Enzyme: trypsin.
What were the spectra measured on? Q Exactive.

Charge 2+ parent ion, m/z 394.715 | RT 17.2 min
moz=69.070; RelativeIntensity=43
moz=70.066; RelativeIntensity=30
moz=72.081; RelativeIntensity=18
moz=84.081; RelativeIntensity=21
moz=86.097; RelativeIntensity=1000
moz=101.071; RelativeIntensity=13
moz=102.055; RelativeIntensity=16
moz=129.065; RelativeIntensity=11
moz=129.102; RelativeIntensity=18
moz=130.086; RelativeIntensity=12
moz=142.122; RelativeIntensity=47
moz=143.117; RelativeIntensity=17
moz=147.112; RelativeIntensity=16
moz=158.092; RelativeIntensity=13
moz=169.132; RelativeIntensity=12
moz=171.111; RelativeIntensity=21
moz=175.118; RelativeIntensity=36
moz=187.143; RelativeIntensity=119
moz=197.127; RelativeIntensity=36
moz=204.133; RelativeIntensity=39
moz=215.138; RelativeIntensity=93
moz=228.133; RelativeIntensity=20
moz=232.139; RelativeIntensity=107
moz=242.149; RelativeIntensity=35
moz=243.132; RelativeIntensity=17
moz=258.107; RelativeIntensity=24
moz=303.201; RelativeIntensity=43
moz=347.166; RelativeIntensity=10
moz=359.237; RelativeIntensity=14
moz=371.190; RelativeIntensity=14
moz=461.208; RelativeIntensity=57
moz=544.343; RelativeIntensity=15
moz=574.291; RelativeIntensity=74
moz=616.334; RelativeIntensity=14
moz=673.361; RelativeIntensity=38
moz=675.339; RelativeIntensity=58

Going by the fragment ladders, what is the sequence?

A neutral mass of 787.415 Da follows from the precursor at m/z 394.715 with charge 2+.

y series | from C-terminus | start H2O + H+ (19.018):
y1 175.118: +156.100 = R
y2 232.139: +57.021 = G
y3 347.166: +115.027 = D
y4 461.208: +114.042 = N
y5 574.291: +113.083 = L/I
y6 675.339: +101.048 = T
Subtract the last y ion from the whole peptide (MH+): 113.08 = L/I

Record: peptide ITLNDGR, matched; mass 787.419 Da, calculated. The ladders do not distinguish L from I.

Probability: 0.99
Annotation:
| m/z | ion |
|---|---|
| 86.097 | immonium L/I |
| 158.092 | y(1)-NH3 |
| 175.118 | y(1) |
| 187.143 | a(2) |
| 197.127 | b(2)-H2O |
| 215.138 | b(2) |
| 232.139 | y(2) |
| 347.166 | y(3) |
| 461.208 | y(4) |
| 574.291 | y(5) |
| 675.339 | y(6) |
Probable co-eluting peptide: LGGAEIAR, 2+, precursor 393.73. Ions: b(2) 171.111, b(3) 228.133, y(3) 359.237, y(6) 616.334, y(7) 673.361